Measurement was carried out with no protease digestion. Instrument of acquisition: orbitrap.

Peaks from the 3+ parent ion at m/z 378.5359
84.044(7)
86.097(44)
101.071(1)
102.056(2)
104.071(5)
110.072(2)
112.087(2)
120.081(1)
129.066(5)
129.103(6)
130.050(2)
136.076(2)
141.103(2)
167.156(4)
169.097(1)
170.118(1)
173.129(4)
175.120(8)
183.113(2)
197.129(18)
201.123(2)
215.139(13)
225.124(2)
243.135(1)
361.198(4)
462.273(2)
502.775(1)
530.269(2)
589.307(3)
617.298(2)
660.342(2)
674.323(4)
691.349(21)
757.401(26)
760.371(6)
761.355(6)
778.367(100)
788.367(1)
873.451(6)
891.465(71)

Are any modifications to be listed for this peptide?
No.

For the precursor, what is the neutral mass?
1132.586 Da, the result of (m/z minus 1.00728) times 3.

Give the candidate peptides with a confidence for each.
EILSGSSRER [99%]

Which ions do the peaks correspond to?
- 778.367: y7
- 891.465: y8
- 86.097: L/I immonium
- 691.349: y6
- 215.139: a2
- 175.120: y1
- 84.044: E-H2O immonium
- 873.451: y8-H2O
- 760.371: y7-H2O
- 761.355: y7-NH3
- 674.323: b7
- 173.129: internal LS-CO
- 102.056: a1
- 112.087: R-NH3 immonium
- 183.113: internal LS-H2O
- 530.269: y4-NH3
- 225.124: b2-H2O
- 201.123: internal LS
- 617.298: y5-NH3
- 502.775: y9^2+
- 243.135: b2

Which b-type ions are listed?
b2 and b7.